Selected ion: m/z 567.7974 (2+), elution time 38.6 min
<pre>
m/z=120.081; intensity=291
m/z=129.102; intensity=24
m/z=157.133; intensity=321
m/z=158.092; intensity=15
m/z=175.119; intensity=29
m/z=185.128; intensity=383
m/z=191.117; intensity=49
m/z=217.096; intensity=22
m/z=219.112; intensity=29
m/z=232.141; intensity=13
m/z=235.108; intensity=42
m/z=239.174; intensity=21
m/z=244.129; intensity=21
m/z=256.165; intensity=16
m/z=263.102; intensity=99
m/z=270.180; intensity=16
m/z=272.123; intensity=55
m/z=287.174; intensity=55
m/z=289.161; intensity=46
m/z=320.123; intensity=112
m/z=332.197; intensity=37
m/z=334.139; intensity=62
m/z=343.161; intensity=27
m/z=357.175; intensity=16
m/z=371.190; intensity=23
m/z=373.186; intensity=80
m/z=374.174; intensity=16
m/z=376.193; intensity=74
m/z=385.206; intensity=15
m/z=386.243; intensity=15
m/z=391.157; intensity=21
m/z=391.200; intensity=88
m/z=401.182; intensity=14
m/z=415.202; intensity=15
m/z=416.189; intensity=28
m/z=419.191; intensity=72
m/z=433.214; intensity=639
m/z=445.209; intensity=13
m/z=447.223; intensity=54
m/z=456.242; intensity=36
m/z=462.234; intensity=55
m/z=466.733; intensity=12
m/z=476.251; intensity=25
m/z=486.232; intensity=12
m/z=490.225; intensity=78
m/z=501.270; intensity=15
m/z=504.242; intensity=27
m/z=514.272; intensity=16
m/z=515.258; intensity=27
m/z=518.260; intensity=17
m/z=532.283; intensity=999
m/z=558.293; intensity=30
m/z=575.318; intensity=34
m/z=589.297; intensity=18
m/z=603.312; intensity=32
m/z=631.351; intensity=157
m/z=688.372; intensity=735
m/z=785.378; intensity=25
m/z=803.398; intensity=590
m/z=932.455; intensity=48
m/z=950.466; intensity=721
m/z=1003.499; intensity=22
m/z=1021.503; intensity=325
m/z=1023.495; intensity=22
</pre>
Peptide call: IAFDGVVGSGGR
Confidence: firm, 99%
Mods: none; Theoretical neutral mass: 1133.5829 Da; Mass error: -2.4 ppm; Explained intensity: 89%; Backbone bonds with an ion: 11 of 11; Observed mass: 1133.580 Da; Order taken from the database: none
Ions assigned:
175.119 → y1
232.141 → y2
289.161 → y3
376.193 → y4
433.214 → y5
532.283 → y6
631.351 → y7
688.372 → y8
803.398 → y9
950.466 → y10
1021.503 → y11
185.128 → b2
332.197 → b3
447.223 → b4
504.242 → b5
603.312 → b6
158.092 → y1-NH3
415.202 → y5-H2O
416.189 → y5-NH3
514.272 → y6-H2O
515.258 → y6-NH3
932.455 → y10-H2O
466.733 → y10-H2O++
1003.499 → y11-H2O
486.232 → b5-H2O
157.133 → a2
476.251 → a5
575.318 → a6
191.117 → AF-CO internal
219.112 → AF internal
235.108 → FD-CO internal
244.129 → VGS internal
256.165 → GVV internal
263.102 → FD internal
272.123 → DGV internal
320.123 → FDG internal
334.139 → AFD internal
371.190 → DGVV internal
419.191 → FDGV internal
120.081 → imm F

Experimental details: The sample material stems from Homo sapiens. Fragmentation = HCD.